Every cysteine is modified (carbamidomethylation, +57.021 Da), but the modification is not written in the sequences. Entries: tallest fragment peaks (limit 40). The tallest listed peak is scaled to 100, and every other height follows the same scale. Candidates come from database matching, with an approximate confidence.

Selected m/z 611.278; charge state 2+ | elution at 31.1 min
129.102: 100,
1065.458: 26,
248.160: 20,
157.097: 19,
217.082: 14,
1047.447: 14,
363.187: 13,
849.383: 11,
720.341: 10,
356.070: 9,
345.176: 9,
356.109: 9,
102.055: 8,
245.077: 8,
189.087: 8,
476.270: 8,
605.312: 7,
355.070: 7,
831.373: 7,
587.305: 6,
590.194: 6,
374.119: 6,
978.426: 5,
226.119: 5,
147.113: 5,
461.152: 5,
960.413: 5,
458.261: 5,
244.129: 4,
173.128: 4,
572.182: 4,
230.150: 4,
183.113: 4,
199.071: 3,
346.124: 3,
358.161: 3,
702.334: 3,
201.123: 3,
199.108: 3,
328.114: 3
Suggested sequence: (carb)-ISEEDELDTK, 99%
Calculated mass: 1220.5408 Da | Explained intensity: 90% | From protein: Astrocytic phosphoprotein PEA-15 (PEA15, Q15121) | Residues: 89-98 | Observed mass: 1220.541 Da
Peak labels: {"y1": 147.113, "y2": 248.160, "y3": 363.187, "y4": 476.270, "y5": 605.312, "y6": 720.341, "y7": 849.383, "y8": 978.426, "y9": 1065.458, "b1": 157.097, "b2": 244.129, "y2-H2O": 230.150, "y4-H2O": 458.261, "y5-H2O": 587.305, "y6-H2O": 702.334, "y7-H2O": 831.373, "y8-H2O": 960.413, "y9-H2O": 1047.447, "b2-H2O": 226.119, "a1": 129.102, "a3": 345.176, "int. SE-CO": 189.087, "int. SE-H2O": 199.071, "int. SE": 217.082, "int. ED": 245.077, "int. SEE-H2O": 328.114, "int. SEE": 346.124, "int. EED-H2O": 356.109, "int. DEL": 358.161, "int. EED": 374.119, "int. SEED": 461.152, "imm E": 102.055}

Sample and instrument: Biological source: Homo sapiens. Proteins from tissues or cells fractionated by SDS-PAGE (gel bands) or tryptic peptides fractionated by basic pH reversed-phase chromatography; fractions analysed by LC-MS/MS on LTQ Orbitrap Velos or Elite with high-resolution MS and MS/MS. The sample: clinical group: histologically normal; time: adult; material: adrenal gland; extract: basic reversed-phase peptide fractionation; method: basic reversed-phase fractionation, LTQ Orbitrap Velos; fraction: 01. Enzymatic digestion was performed using trypsin. The fragments were produced by HCD.